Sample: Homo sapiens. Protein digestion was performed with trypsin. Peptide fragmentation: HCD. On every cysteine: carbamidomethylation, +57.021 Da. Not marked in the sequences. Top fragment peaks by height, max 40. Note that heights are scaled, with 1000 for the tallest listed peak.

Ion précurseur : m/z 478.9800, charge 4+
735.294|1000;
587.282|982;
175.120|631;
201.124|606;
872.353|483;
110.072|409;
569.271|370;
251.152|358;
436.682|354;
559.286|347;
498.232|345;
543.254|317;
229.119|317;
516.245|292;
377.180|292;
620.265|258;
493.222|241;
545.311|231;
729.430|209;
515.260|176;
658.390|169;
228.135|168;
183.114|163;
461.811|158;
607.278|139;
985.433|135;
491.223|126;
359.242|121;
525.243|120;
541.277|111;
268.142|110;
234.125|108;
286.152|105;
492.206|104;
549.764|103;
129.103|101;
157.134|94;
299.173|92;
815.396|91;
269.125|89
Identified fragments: 175.120 y1 +R, 377.180 y3 +SD, 491.223 y4 +N, 620.265 y5 +E, 735.294 y6 +N(deam), 872.353 y7 +H, 436.682 y7++, 985.433 y8 +L, 493.222 y8++, 549.764 y9++ +I, 607.278 y10++ +D, 543.254 y14+++, 286.152 b2 +ER, 516.245 b4 +ET, 587.282 b5 +A, 815.396 b7 +LD, 268.142 b2-H2O, 269.125 b2-NH3, 498.232 b4-H2O, 569.271 b5-H2O, 559.286 a5, 201.124 LD-CO internal, 229.119 LD internal, 251.152 LH internal, 110.072 Imm-H
Top hit: ERETALDILHN(deam)ENSDR 98%
PTMs: deamidation on N11
Elemental formula: C77H125N25O32
Calculated mass: 1911.8922 Da
Share of listed intensity explained: 80%